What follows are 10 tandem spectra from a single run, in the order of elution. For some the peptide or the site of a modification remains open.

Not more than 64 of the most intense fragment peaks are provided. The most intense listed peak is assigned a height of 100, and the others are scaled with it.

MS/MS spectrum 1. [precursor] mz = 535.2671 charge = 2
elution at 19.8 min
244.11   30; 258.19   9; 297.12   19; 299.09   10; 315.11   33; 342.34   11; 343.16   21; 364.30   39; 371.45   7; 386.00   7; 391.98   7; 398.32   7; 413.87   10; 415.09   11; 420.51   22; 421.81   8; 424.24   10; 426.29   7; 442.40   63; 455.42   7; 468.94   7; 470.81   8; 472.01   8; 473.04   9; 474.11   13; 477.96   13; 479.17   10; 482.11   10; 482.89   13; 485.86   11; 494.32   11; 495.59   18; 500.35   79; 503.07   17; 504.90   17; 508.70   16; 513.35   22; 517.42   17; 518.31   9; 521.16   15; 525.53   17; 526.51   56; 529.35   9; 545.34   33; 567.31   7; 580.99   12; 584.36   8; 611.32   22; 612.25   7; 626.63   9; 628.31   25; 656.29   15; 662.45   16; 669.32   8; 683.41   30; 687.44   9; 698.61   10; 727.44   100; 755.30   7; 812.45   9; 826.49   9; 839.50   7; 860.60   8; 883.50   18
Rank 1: unknown

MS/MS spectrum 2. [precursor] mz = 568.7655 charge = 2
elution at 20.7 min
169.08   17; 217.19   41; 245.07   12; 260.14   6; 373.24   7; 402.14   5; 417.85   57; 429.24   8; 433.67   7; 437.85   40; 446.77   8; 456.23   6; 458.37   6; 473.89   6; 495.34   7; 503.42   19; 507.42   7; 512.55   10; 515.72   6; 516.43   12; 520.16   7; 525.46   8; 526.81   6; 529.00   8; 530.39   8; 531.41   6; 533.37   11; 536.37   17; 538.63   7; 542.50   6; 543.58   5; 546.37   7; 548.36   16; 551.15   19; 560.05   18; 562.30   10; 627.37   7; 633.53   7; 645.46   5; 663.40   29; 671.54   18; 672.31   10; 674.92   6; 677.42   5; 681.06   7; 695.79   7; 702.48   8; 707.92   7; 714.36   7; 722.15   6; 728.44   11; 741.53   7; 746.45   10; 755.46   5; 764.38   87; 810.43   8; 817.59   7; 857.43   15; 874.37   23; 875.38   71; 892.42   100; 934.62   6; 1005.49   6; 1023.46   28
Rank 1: LMQTDENTGK
Probability correct: 85%
What each peak is:
169.08   17 [none]; 217.19   41 [a_2+]; 245.07   12 [b_2+]; 260.14   6 [none]; 373.24   7 [b_3+]; 402.14   5 [y_4-NH3+]; 417.85   57 [none]; 429.24   8 [none]; 433.67   7 [none]; 437.85   40 [y_8-H2O++]; 446.77   8 [y_8++]; 456.23   6 [b_4-H2O+]; 458.37   6 [none]; 473.89   6 [none]; 495.34   7 [none]; 503.42   19 [y_9-H2O++]; 507.42   7 [none]; 512.55   10 [y_9++]; 515.72   6 [none]; 516.43   12 [none]; 520.16   7 [none]; 525.46   8 [none]; 526.81   6 [none]; 529.00   8 [none]; 530.39   8 [none]; 531.41   6 [none]; 533.37   11 [none]; 536.37   17 [none]; 538.63   7 [none]; 542.50   6 [none]; 543.58   5 [none]; 546.37   7 [none]; 548.36   16 [y_5+]; 551.15   19 [none]; 560.05   18 [precursor-H2O++]; 562.30   10 [none]; 627.37   7 [none]; 633.53   7 [none]; 645.46   5 [none]; 663.40   29 [y_6+]; 671.54   18 [none]; 672.31   10 [none]; 674.92   6 [none]; 677.42   5 [none]; 681.06   7 [none]; 695.79   7 [none]; 702.48   8 [none]; 707.92   7 [none]; 714.36   7 [none]; 722.15   6 [none]; 728.44   11 [none]; 741.53   7 [none]; 746.45   10 [y_7-H2O+]; 755.46   5 [none]; 764.38   87 [y_7+]; 810.43   8 [none]; 817.59   7 [none]; 857.43   15 [none]; 874.37   23 [y_8-H2O+]; 875.38   71 [y_8-NH3+]; 892.42   100 [y_8+]; 934.62   6 [none]; 1005.49   6 [y_9-H2O+]; 1023.46   28 [y_9+]

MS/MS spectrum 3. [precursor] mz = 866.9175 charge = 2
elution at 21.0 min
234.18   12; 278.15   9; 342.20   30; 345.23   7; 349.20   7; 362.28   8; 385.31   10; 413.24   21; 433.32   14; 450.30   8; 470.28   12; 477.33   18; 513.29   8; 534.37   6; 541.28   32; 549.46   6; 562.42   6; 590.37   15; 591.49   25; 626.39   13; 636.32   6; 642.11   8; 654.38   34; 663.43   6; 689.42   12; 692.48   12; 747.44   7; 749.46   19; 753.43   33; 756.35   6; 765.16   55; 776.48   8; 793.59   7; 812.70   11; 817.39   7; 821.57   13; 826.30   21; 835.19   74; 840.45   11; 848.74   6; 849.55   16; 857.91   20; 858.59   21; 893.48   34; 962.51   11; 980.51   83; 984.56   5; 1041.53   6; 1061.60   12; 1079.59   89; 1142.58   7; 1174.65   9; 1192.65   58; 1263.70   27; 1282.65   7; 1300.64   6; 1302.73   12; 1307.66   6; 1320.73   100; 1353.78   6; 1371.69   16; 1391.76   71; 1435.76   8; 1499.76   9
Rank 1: M(ox)GHAGAIVSGSGTGTAQSK
Probability correct: 99%
What each peak is:
234.18   12 [y_2+]; 278.15   9 [none]; 342.20   30 [b_3+]; 345.23   7 [y_3-NH3+]; 349.20   7 [none]; 362.28   8 [y_3+]; 385.31   10 [a_4+]; 413.24   21 [b_4+]; 433.32   14 [y_4+]; 450.30   8 [none]; 470.28   12 [b_5+]; 477.33   18 [none]; 513.29   8 [a_6+]; 534.37   6 [y_5+]; 541.28   32 [b_6+]; 549.46   6 [none]; 562.42   6 [none]; 590.37   15 [none]; 591.49   25 [y_6+]; 626.39   13 [a_7+]; 636.32   6 [b_7-H2O+]; 642.11   8 [none]; 654.38   34 [b_7+]; 663.43   6 [none]; 689.42   12 [none]; 692.48   12 [y_7+]; 747.44   7 [none]; 749.46   19 [y_8+]; 753.43   33 [b_8+]; 756.35   6 [none]; 765.16   55 [y_17++]; 776.48   8 [none]; 793.59   7 [y_18++]; 812.70   11 [none]; 817.39   7 [none]; 821.57   13 [none]; 826.30   21 [none]; 835.19   74 [none]; 840.45   11 [b_9+]; 848.74   6 [none]; 849.55   16 [none]; 857.91   20 [precursor-H2O++]; 858.59   21 [none]; 893.48   34 [y_10+]; 962.51   11 [y_11-H2O+]; 980.51   83 [y_11+]; 984.56   5 [b_11+]; 1041.53   6 [b_12+]; 1061.60   12 [y_12-H2O+]; 1079.59   89 [y_12+]; 1142.58   7 [b_13+]; 1174.65   9 [y_13-H2O+]; 1192.65   58 [y_13+]; 1263.70   27 [y_14+]; 1282.65   7 [b_15-H2O+]; 1300.64   6 [b_15+]; 1302.73   12 [y_15-H2O+]; 1307.66   6 [none]; 1320.73   100 [y_15+]; 1353.78   6 [b_16-H2O+]; 1371.69   16 [b_16+]; 1391.76   71 [y_16+]; 1435.76   8 [none]; 1499.76   9 [b_17+]

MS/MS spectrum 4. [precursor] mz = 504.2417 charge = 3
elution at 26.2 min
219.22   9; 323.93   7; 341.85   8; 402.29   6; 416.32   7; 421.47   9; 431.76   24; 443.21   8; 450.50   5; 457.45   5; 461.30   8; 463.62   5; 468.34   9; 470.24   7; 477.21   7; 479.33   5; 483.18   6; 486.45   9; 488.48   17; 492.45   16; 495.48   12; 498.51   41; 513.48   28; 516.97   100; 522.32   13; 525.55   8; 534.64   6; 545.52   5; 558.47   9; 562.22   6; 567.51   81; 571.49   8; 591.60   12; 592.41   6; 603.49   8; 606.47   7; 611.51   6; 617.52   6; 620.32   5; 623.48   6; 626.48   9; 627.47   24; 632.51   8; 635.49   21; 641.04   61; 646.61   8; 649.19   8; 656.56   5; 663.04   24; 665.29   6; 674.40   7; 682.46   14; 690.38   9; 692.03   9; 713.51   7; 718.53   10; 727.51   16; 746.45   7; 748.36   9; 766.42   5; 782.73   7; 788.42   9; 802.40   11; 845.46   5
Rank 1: ETFTGITDEDRAR
Probability correct: 85%
What each peak is:
219.22   9 [none]; 323.93   7 [none]; 341.85   8 [none]; 402.29   6 [y_3+]; 416.32   7 [none]; 421.47   9 [none]; 431.76   24 [y_7++]; 443.21   8 [none]; 450.50   5 [none]; 457.45   5 [none]; 461.30   8 [none]; 463.62   5 [none]; 468.34   9 [none]; 470.24   7 [none]; 477.21   7 [none]; 479.33   5 [none]; 483.18   6 [none]; 486.45   9 [none]; 488.48   17 [y_8++]; 492.45   16 [none]; 495.48   12 [none]; 498.51   41 [precursor-H2O+++]; 513.48   28 [none]; 516.97   100 [y_9++]; 522.32   13 [none]; 525.55   8 [none]; 534.64   6 [none]; 545.52   5 [none]; 558.47   9 [none]; 562.22   6 [none]; 567.51   81 [y_10++]; 571.49   8 [none]; 591.60   12 [none]; 592.41   6 [none]; 603.49   8 [none]; 606.47   7 [none]; 611.51   6 [none]; 617.52   6 [none]; 620.32   5 [none]; 623.48   6 [none]; 626.48   9 [none]; 627.47   24 [none]; 632.51   8 [none]; 635.49   21 [none]; 641.04   61 [y_11++]; 646.61   8 [none]; 649.19   8 [b_6+]; 656.56   5 [none]; 663.04   24 [none]; 665.29   6 [none]; 674.40   7 [none]; 682.46   14 [none]; 690.38   9 [none]; 692.03   9 [none]; 713.51   7 [none]; 718.53   10 [none]; 727.51   16 [none]; 746.45   7 [none]; 748.36   9 [none]; 766.42   5 [none]; 782.73   7 [none]; 788.42   9 [none]; 802.40   11 [none]; 845.46   5 [none]

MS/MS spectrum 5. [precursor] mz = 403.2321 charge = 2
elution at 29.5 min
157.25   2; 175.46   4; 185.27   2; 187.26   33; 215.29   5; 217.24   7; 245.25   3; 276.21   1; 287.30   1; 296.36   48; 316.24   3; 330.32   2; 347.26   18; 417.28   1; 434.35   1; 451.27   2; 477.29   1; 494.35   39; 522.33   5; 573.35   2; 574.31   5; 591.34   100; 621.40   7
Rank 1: TLPFATR
Probability correct: 95%
What each peak is:
157.25   2 [none]; 175.46   4 [none]; 185.27   2 [none]; 187.26   33 [a_2+]; 215.29   5 [b_2+]; 217.24   7 [none]; 245.25   3 [none]; 276.21   1 [y_2+]; 287.30   1 [none]; 296.36   48 [y_5++]; 316.24   3 [none]; 330.32   2 [none]; 347.26   18 [y_3+]; 417.28   1 [none]; 434.35   1 [none]; 451.27   2 [none]; 477.29   1 [none]; 494.35   39 [y_4+]; 522.33   5 [none]; 573.35   2 [none]; 574.31   5 [y_5-NH3+]; 591.34   100 [y_5+]; 621.40   7 [none]

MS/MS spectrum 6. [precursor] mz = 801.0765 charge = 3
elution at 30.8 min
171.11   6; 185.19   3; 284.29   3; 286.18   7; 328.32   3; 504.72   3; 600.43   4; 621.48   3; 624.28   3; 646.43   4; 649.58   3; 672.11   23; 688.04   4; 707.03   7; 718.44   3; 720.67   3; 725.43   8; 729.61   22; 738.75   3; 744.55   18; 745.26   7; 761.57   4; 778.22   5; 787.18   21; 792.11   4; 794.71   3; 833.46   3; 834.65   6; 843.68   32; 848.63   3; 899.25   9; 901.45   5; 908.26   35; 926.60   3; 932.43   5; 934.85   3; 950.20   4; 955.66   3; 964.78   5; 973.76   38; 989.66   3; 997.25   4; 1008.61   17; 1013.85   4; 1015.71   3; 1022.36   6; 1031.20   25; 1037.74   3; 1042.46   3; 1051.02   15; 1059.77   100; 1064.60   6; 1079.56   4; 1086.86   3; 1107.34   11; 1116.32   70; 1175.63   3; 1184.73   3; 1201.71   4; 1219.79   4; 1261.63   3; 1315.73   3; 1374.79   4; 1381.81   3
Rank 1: AVLGDMELDDTLNKRQEINAR
Probability correct: 99%
What each peak is:
171.11   6 [b_2+]; 185.19   3 [none]; 284.29   3 [b_3+]; 286.18   7 [none]; 328.32   3 [none]; 504.72   3 [none]; 600.43   4 [none]; 621.48   3 [y_10++]; 624.28   3 [none]; 646.43   4 [none]; 649.58   3 [none]; 672.11   23 [y_11++]; 688.04   4 [none]; 707.03   7 [none]; 718.44   3 [none]; 720.67   3 [none]; 725.43   8 [none]; 729.61   22 [y_12++]; 738.75   3 [none]; 744.55   18 [y_19+++]; 745.26   7 [none]; 761.57   4 [none]; 778.22   5 [none]; 787.18   21 [y_13++]; 792.11   4 [none]; 794.71   3 [none]; 833.46   3 [none]; 834.65   6 [none]; 843.68   32 [y_14++]; 848.63   3 [none]; 899.25   9 [y_15-H2O++]; 901.45   5 [none]; 908.26   35 [y_15++]; 926.60   3 [none]; 932.43   5 [none]; 934.85   3 [none]; 950.20   4 [none]; 955.66   3 [none]; 964.78   5 [none]; 973.76   38 [y_16++]; 989.66   3 [none]; 997.25   4 [none]; 1008.61   17 [none]; 1013.85   4 [none]; 1015.71   3 [none]; 1022.36   6 [none]; 1031.20   25 [y_17++]; 1037.74   3 [none]; 1042.46   3 [none]; 1051.02   15 [none]; 1059.77   100 [y_18++]; 1064.60   6 [none]; 1079.56   4 [none]; 1086.86   3 [none]; 1107.34   11 [y_19-H2O++]; 1116.32   70 [y_19++]; 1175.63   3 [none]; 1184.73   3 [none]; 1201.71   4 [none]; 1219.79   4 [none]; 1261.63   3 [none]; 1315.73   3 [none]; 1374.79   4 [none]; 1381.81   3 [none]

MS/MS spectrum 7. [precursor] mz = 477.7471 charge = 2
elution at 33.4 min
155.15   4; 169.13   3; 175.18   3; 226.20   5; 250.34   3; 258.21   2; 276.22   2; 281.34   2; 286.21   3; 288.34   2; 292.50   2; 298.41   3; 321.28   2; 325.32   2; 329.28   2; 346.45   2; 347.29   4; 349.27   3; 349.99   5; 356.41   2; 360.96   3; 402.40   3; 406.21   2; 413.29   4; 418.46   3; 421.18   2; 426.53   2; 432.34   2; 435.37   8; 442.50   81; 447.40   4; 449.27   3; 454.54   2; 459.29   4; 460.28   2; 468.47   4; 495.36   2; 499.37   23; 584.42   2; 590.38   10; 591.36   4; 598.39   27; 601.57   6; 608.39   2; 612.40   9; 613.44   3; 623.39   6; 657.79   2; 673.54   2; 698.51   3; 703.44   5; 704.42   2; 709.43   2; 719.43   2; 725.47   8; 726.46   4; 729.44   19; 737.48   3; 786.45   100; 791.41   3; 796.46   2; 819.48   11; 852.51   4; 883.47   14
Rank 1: APGMYFLR
Probability correct: 98%
What each peak is:
155.15   4 [none]; 169.13   3 [b_2+]; 175.18   3 [y_1+]; 226.20   5 [b_3+]; 250.34   3 [none]; 258.21   2 [none]; 276.22   2 [none]; 281.34   2 [none]; 286.21   3 [none]; 288.34   2 [y_2+]; 292.50   2 [none]; 298.41   3 [none]; 321.28   2 [none]; 325.32   2 [none]; 329.28   2 [none]; 346.45   2 [none]; 347.29   4 [none]; 349.27   3 [none]; 349.99   5 [none]; 356.41   2 [none]; 360.96   3 [none]; 402.40   3 [none]; 406.21   2 [none]; 413.29   4 [none]; 418.46   3 [none]; 421.18   2 [none]; 426.53   2 [none]; 432.34   2 [none]; 435.37   8 [y_3+]; 442.50   81 [y_7++]; 447.40   4 [none]; 449.27   3 [none]; 454.54   2 [none]; 459.29   4 [none]; 460.28   2 [none]; 468.47   4 [none]; 495.36   2 [none]; 499.37   23 [none]; 584.42   2 [none]; 590.38   10 [none]; 591.36   4 [none]; 598.39   27 [y_4+]; 601.57   6 [none]; 608.39   2 [none]; 612.40   9 [none]; 613.44   3 [none]; 623.39   6 [none]; 657.79   2 [none]; 673.54   2 [none]; 698.51   3 [none]; 703.44   5 [none]; 704.42   2 [none]; 709.43   2 [none]; 719.43   2 [none]; 725.47   8 [none]; 726.46   4 [none]; 729.44   19 [y_5+]; 737.48   3 [none]; 786.45   100 [y_6+]; 791.41   3 [none]; 796.46   2 [none]; 819.48   11 [none]; 852.51   4 [none]; 883.47   14 [y_7+]

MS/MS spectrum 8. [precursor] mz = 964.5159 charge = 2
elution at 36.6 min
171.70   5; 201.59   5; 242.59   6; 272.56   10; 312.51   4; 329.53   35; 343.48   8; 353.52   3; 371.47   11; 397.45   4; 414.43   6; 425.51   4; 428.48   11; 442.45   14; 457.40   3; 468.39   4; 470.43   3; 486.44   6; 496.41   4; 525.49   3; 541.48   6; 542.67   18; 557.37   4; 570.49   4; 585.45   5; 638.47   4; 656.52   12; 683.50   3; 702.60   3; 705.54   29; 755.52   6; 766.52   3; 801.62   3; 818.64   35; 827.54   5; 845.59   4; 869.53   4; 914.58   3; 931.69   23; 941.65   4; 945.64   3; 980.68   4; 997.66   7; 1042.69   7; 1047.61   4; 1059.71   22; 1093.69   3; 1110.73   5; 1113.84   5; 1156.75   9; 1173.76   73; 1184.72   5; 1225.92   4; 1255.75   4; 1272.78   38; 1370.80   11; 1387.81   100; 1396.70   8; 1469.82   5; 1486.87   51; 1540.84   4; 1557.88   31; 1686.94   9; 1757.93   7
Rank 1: no reliable match

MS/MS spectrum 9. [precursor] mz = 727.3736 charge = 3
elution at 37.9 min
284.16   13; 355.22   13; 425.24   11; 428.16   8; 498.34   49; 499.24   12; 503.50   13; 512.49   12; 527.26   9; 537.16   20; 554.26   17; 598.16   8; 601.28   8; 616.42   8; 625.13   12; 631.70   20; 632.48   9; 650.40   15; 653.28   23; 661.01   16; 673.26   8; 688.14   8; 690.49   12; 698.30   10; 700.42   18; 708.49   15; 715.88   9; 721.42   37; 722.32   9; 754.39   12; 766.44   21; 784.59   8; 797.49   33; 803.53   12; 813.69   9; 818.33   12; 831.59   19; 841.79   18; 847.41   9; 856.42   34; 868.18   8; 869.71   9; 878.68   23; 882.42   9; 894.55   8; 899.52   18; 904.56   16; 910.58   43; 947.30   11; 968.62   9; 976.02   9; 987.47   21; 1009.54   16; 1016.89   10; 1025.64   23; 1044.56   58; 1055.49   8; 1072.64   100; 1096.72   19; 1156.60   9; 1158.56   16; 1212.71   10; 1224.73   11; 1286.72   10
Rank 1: DTAHEVLKELGMENDPLLR
Probability correct: 99%
What each peak is:
284.16   13 [none]; 355.22   13 [none]; 425.24   11 [b_4+]; 428.16   8 [none]; 498.34   49 [y_4+]; 499.24   12 [y_4+ isotope]; 503.50   13 [none]; 512.49   12 [b_9++]; 527.26   9 [none]; 537.16   20 [none]; 554.26   17 [b_5+]; 598.16   8 [none]; 601.28   8 [none]; 616.42   8 [none]; 625.13   12 [none]; 631.70   20 [y_16+++ or b_17+++]; 632.48   9 [none]; 650.40   15 [none]; 653.28   23 [b_6+]; 661.01   16 [none]; 673.26   8 [none]; 688.14   8 [none]; 690.49   12 [none]; 698.30   10 [none]; 700.42   18 [none]; 708.49   15 [none]; 715.88   9 [none]; 721.42   37 [precursor-H2O+++]; 722.32   9 [none]; 754.39   12 [none]; 766.44   21 [b_7+]; 784.59   8 [b_14++]; 797.49   33 [none]; 803.53   12 [none]; 813.69   9 [none]; 818.33   12 [none]; 831.59   19 [none]; 841.79   18 [none]; 847.41   9 [none]; 856.42   34 [y_7+]; 868.18   8 [none]; 869.71   9 [none]; 878.68   23 [y_15++]; 882.42   9 [none]; 894.55   8 [b_8+]; 899.52   18 [none]; 904.56   16 [none]; 910.58   43 [none]; 947.30   11 [y_16++ or b_17++]; 968.62   9 [none]; 976.02   9 [none]; 987.47   21 [y_8+]; 1009.54   16 [none]; 1016.89   10 [none]; 1025.64   23 [none]; 1044.56   58 [y_9+]; 1055.49   8 [none]; 1072.64   100 [none]; 1096.72   19 [none]; 1156.60   9 [none]; 1158.56   16 [none]; 1212.71   10 [none]; 1224.73   11 [none]; 1286.72   10 [y_11+]

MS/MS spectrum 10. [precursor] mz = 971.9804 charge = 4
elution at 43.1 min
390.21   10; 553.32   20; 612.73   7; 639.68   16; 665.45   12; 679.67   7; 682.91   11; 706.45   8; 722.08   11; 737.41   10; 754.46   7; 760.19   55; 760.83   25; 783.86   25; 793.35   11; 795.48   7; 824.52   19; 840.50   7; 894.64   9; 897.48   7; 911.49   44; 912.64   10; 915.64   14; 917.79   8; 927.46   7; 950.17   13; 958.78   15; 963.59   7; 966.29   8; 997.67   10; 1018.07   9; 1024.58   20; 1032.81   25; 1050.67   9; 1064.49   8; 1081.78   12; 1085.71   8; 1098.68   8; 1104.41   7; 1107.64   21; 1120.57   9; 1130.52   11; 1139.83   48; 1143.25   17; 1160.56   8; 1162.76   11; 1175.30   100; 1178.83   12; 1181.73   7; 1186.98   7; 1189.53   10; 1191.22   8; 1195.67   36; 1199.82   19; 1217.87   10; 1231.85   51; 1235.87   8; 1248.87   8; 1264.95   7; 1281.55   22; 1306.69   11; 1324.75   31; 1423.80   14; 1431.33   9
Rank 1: VM(ox)IDKVHAAAEDRTFESFVDAIVEGNLSSAIYGDAK
Probability correct: 90%
What each peak is:
390.21   10 [y_4+]; 553.32   20 [y_5+]; 612.73   7 [none]; 639.68   16 [none]; 665.45   12 [none]; 679.67   7 [none]; 682.91   11 [none]; 706.45   8 [none]; 722.08   11 [b_19+++]; 737.41   10 [y_7+]; 754.46   7 [none]; 760.19   55 [b_20+++]; 760.83   25 [none]; 783.86   25 [none]; 793.35   11 [none]; 795.48   7 [none]; 824.52   19 [y_8+]; 840.50   7 [none]; 894.64   9 [none]; 897.48   7 [b_24+++]; 911.49   44 [y_9+]; 912.64   10 [y_9+ isotope]; 915.64   14 [b_16++]; 917.79   8 [none]; 927.46   7 [none]; 950.17   13 [none]; 958.78   15 [none]; 963.59   7 [b_9-H2O+]; 966.29   8 [none]; 997.67   10 [none]; 1018.07   9 [none]; 1024.58   20 [y_10+]; 1032.81   25 [b_18++]; 1050.67   9 [none]; 1064.49   8 [none]; 1081.78   12 [none]; 1085.71   8 [none]; 1098.68   8 [none]; 1104.41   7 [none]; 1107.64   21 [none]; 1120.57   9 [none]; 1130.52   11 [none]; 1139.83   48 [b_20++]; 1143.25   17 [none]; 1160.56   8 [none]; 1162.76   11 [none]; 1175.30   100 [b_21++]; 1178.83   12 [none]; 1181.73   7 [b_11+]; 1186.98   7 [none]; 1189.53   10 [none]; 1191.22   8 [none]; 1195.67   36 [y_12+]; 1199.82   19 [none]; 1217.87   10 [none]; 1231.85   51 [b_22++]; 1235.87   8 [none]; 1248.87   8 [none]; 1264.95   7 [none]; 1281.55   22 [b_23++]; 1306.69   11 [y_13-H2O+]; 1324.75   31 [y_13+]; 1423.80   14 [y_14+]; 1431.33   9 [b_26++]

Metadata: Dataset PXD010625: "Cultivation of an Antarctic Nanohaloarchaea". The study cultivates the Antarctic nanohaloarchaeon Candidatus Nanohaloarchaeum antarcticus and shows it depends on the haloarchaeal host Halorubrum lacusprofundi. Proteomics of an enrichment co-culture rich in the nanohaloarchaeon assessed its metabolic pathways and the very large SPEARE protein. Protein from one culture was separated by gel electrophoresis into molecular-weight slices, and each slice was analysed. Sample conditions: run type: fraction series; organism: Candidatus Nanohaloarchaeum antarcticus with Halorubrum lacusprofundi (enrichment co-culture); material: cells (whole cell protein extract); extract: SDS-PAGE gel slice, in-gel trypsin digest; fraction: gel slice below 52 kDa. The peptides come from proteins digested with trypsin. For these measurements the instrument was Orbitrap Fusion Lumos. Fragment masses are of low resolution, good to about 0.5 m/z.